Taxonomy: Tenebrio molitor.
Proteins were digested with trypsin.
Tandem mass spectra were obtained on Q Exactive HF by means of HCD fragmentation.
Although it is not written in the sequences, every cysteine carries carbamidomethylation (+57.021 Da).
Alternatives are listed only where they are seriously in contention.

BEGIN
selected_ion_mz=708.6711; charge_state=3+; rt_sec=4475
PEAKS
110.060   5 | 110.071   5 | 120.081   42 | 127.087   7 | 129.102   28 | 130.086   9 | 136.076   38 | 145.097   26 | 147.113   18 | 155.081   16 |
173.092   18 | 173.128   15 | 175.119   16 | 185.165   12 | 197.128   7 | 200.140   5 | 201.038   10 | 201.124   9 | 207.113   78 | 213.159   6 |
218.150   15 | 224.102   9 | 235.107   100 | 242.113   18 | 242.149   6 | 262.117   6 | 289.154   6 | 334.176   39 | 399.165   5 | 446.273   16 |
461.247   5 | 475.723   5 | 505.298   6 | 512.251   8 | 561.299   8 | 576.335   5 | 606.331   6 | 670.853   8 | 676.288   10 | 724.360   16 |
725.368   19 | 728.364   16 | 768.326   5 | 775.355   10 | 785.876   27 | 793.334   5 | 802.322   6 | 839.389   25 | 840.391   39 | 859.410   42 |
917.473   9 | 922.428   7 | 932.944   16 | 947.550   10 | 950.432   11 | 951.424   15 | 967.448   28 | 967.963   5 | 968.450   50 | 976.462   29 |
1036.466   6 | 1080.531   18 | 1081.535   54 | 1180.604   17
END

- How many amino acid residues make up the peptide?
  The peptide is 19 residues long.

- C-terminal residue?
  Lysine, symbol K.

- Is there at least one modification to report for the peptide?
  Negative.

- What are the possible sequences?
  ATSFFDDEHDRNLASSLAK
Assignment confidence: 99%

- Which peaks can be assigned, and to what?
  y15(2+) 859.410
Imm-F 120.081
y17(2+) 976.462
y17-H2O(2+) 967.448
y1-H2O 129.102
y14(2+) 785.876
a2 145.097
b2 173.092
b3-H2O 242.113
y1 147.113
y13(2+) 728.364
y16(2+) 932.944
b2-H2O 155.081
y2 218.150
y1-NH3 130.086
y2-NH3 201.124
y12(2+) 670.853
y11(2+) 606.331
y5 505.298
y2-H2O 200.140
Imm-H 110.071
y6 576.335